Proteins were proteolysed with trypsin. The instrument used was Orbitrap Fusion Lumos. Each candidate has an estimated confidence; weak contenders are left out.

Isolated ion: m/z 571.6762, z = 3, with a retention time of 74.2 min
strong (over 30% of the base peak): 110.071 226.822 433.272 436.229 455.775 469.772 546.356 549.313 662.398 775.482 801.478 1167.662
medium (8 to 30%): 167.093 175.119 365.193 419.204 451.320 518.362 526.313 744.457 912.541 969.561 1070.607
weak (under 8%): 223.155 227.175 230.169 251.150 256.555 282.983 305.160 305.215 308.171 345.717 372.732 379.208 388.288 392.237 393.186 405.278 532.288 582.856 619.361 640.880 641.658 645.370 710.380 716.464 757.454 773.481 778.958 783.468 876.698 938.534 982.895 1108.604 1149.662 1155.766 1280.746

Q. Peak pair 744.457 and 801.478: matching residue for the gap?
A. A difference of 57.021 is observed; it matches glycine (G), residue mass 57.021.

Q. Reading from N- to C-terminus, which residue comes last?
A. Arginine, written R.

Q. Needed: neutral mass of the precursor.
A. From (m/z − 1.00728) × 3 we get 1712.007 Da.

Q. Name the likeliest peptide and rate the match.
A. (+304.21)-QLPTGHLLIGGFR
Confidence: 99%

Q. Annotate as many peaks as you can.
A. 175.119 y1, 379.208 y3, 436.229 y4, 549.313 y5, 662.398 y6, 775.482 y7, 912.541 y8, 969.561 y9, 1070.607 y10, 1167.662 y11, 1280.746 y12, 640.880 y12(2+), 433.272 b1, 546.356 b2, 744.457 b4, 801.478 b5, 938.534 b6, 469.772 b6(2+), 526.313 b7(2+), 582.856 b8(2+), 305.160 y2-NH3, 419.204 y4-NH3, 532.288 y5-NH3, 645.370 y6-NH3, 783.468 b5-H2O, 405.278 a1, 518.362 a2, 716.464 a4, 773.481 a5, 223.155 HL-CO internal, 227.175 LL internal, 251.150 HL internal, 308.171 GHL internal, 393.186 PTGH internal, 110.071 immonium H, 305.215 whole tag